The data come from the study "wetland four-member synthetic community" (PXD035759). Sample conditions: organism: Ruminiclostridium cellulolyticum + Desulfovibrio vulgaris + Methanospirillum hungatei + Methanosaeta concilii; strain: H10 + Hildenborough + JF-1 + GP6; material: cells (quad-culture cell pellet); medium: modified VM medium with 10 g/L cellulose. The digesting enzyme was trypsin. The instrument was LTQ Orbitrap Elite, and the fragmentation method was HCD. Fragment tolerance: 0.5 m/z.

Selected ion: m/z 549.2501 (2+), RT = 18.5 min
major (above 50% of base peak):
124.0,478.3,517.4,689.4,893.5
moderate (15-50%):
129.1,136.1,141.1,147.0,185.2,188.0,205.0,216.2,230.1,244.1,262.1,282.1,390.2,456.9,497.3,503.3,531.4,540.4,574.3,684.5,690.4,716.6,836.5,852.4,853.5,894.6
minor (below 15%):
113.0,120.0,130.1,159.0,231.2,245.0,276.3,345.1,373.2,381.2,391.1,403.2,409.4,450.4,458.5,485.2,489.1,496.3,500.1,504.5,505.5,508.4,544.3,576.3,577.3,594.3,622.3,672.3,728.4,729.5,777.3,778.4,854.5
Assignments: 147.0 (y1 +K), 276.3 (y2 +E), 390.2 (y3 +N), 503.3 (y4 +L), 574.3 (y5 +A), 689.4 (y6 +D), 836.5 (y7 +F), 893.5 (y8 +G), 205.0 (b2 +GM[+15.9949]), 262.1 (b3 +G), 129.1 (y1-H2O), 373.2 (y3-NH3), 672.3 (y6-NH3), 244.1 (b3-H2O), 381.2 (a4), 540.4 (p-H2O++), 120.0 (immonium F), 690.4 (y6 iso1), 894.6 (y8 iso1)
Top candidate: GM[+15.9949]GFDALNEK
Match confidence: confident, 99%
Elemental formula: C46H72N12O17S; Theoretical neutral mass: 1096.4859 Da; Error: -0.2 ppm; Intensity explained: 42%; Bonds covered: 8 of 9; Taxon: Ruminiclostridium cellulolyticum; Order not shown by the fragments: G1-M2